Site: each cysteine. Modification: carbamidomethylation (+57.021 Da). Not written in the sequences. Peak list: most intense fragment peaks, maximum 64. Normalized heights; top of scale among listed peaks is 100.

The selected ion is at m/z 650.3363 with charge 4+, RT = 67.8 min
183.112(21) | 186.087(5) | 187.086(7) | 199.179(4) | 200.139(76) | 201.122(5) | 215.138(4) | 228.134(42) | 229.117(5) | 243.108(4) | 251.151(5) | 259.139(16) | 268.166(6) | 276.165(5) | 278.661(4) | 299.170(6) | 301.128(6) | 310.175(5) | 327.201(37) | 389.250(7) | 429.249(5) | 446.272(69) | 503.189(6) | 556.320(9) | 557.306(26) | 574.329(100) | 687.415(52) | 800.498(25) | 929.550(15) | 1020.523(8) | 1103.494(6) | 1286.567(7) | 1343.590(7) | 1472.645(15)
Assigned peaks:
- 276.165: y2
- 389.250: y3
- 446.272: y4
- 574.329: y5
- 687.415: y6
- 800.498: y7
- 929.550: y8
- 228.134: b2
- 327.201: b3
- 259.139: y2-NH3
- 429.249: y4-NH3
- 556.320: y5-H2O
- 557.306: y5-NH3
- 278.661: y5-H2O²⁺
- 310.175: b3-NH3
- 200.139: a2
- 186.087: int(NA)
- 201.122: int(EV-CO)
- 215.138: int(LT)
- 229.117: int(EV)
- 243.108: int(NAG)
- 251.151: int(LH)
- 299.170: int(IQG)
- 301.128: int(WN)
- 503.189: int(HYSD)
Sequence: NLVWNAGALHYSDEVEIIQGLTR [probable, 90%]
Modifications: none | Monoisotopic mass: 2597.3238 Da | Precursor mass error: -3.0 ppm | Matched intensity: 87% | Bonds covered: 9 of 22 | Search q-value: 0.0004 | Protein: Collagen alpha-1(VI) chain (COL6A1, P12109) | Location: 83-105 | Taxon: Homo sapiens | Observed mass: 2597.316 Da | Order not shown by the fragments: N1-L2, W4-V15, T22-R23

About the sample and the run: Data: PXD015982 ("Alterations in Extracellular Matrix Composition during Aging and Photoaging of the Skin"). Species sampled: Homo sapiens. The study examines how intrinsic aging and photoaging change the proteomic composition of the human dermal extracellular matrix. Skin from six donors in two groups (likely young and aged) was sampled at the hip, the inner arm (sun-protected) and the forearm (sun-exposed). Each sample was split into sequential cellular, soluble ECM and insoluble ECM fractions, which were analysed separately. Sample conditions: material: skin, inner arm (sun-protected). enzyme=trypsin. Instrument used: LTQ Orbitrap Velos.